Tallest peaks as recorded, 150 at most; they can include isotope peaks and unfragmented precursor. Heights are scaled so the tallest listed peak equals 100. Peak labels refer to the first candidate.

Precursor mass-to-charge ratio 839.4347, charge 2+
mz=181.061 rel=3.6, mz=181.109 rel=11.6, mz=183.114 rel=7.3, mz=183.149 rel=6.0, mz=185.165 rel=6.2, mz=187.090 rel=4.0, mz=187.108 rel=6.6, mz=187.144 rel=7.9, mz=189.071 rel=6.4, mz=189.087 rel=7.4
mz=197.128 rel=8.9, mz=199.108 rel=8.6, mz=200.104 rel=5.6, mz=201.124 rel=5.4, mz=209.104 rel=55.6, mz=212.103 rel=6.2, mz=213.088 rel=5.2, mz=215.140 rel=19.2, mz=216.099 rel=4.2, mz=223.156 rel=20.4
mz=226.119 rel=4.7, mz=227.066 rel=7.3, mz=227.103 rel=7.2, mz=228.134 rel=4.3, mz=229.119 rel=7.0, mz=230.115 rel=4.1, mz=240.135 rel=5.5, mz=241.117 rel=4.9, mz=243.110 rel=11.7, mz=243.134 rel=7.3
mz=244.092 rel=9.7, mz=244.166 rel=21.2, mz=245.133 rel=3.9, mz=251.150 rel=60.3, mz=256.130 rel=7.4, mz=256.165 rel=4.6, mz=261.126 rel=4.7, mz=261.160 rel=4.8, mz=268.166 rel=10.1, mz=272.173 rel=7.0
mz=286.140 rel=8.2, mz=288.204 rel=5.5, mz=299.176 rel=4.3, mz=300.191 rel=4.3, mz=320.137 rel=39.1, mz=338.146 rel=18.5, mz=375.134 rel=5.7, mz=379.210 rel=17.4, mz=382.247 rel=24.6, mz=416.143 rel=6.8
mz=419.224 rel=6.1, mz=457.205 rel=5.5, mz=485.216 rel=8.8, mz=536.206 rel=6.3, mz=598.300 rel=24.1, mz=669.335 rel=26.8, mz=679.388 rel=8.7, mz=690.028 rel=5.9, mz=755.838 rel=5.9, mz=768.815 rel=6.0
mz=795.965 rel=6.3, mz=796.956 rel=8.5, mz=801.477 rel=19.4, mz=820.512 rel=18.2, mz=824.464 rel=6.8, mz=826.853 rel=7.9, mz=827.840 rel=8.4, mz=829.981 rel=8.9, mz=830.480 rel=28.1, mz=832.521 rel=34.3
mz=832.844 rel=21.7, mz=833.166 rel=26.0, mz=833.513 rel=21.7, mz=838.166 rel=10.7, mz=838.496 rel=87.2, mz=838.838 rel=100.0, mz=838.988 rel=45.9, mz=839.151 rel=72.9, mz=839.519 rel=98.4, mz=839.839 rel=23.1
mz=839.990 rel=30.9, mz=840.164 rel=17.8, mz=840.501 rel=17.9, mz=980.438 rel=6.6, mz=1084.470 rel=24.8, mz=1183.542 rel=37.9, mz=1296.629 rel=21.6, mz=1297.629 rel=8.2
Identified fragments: 181.109 [a2] | 209.104 [b2] | 320.137 [b3-H2O] | 338.146 [b3] | 382.247 [y3] | 416.143 [internal-QDDG] | 485.216 [b4] | 598.300 [b5] | 669.335 [b6] | 1084.470 [b10] | 1183.542 [b11] | 1296.629 [b12] | 1297.629 [b12 13C]
Likeliest peptide: HAEFLAQDDGVIHLL 99%
Mods: none; Molecular formula: C76H116N20O23; Monoisotopic mass: 1676.8522 Da; Mass error: +1.6 ppm; Backbone bonds with an ion: 8 of 14; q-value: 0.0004; Neutral mass: 1676.855 Da; Order not fixed by the main ion series: H1-A2, Q7-G10, H13-L15

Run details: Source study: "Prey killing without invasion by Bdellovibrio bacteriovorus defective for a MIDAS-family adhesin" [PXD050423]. Conditions of this sample: organism: Escherichia coli prey with Bdellovibrio bacteriovorus predator; strain: B. bacteriovorus HD100 Δbd0875 on E. coli S17-1; material: empty bdelloplasts enriched by Percoll gradient; genotype: predator deletion of bd0875 (MIDAS adhesin). Protein cleavage by trypsin. Fragmentation by HCD; spectra measured on Q Exactive.